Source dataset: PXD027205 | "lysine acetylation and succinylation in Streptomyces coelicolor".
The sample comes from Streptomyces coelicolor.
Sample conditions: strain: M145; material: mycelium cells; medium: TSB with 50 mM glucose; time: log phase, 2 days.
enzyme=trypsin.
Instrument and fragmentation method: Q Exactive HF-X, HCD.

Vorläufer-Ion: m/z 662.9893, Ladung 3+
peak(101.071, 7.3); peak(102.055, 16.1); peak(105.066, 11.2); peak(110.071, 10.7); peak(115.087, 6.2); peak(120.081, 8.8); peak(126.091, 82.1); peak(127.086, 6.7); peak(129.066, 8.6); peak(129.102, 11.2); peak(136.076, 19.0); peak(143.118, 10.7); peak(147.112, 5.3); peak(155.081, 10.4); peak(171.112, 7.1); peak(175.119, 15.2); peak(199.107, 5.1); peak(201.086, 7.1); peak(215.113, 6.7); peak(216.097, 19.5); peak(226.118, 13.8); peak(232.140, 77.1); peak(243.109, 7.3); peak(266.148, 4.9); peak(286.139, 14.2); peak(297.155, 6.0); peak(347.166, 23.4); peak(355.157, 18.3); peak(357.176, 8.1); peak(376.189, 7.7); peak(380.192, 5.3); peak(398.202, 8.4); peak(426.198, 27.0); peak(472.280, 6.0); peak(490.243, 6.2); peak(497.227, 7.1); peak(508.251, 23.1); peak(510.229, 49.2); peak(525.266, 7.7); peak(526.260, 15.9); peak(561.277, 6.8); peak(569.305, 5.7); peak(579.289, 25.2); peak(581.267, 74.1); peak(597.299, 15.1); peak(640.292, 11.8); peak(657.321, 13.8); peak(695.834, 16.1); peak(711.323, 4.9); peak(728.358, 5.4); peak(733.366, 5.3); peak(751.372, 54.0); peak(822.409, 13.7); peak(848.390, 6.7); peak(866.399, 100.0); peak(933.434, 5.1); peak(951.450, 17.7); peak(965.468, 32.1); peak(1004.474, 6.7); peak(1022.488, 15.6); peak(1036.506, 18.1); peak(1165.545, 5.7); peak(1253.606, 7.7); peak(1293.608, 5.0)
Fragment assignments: y7 at 866.399, imm. K(ac)-17 at 126.091, y2 at 232.140, y5 at 581.267, b10 at 751.372, y4 at 510.229, y8 at 965.468, internal-PGAEA at 426.198, b8-18 at 579.289, y3 at 347.166, b7-18 at 508.251, imm. Y at 136.076, y9 at 1036.506, b12 at 951.450, y13^2 at 695.834, imm. E at 102.055, b7 at 526.260, b13 at 1022.488, y1 at 175.119, b8 at 597.299, internal-DK[+42.0106] at 286.139, internal-APG at 226.118, b11 at 822.409, imm. K(ac) at 143.118, internal-GP at 155.081, b2 at 129.066, internal-DK[+42.0106]A at 357.176, internal-PGAEAV at 525.266, y6^2 at 376.189, b4 at 243.109, a2 at 101.071, internal-AE at 201.086, internal-VA at 171.112, b13-18 at 1004.474, internal-GP-28 at 127.086, y2-17 at 215.113, y7-18 at 848.390, internal-APGA at 297.155, y10 at 1165.545, a8 at 569.305, b10-18 at 733.366, b12-18 at 933.434, y12 at 1293.608
Match: GAGGPSVAPGAEAVDK[+42.0106]AYDGR, probability 99%
Monoisotopic mass: 1985.9443 Da; Error: +0.9 ppm; Cleavages seen: 16 of 20; Precursor neutral mass: 1985.946 Da; Order taken from the database: G1-A2, P5-V7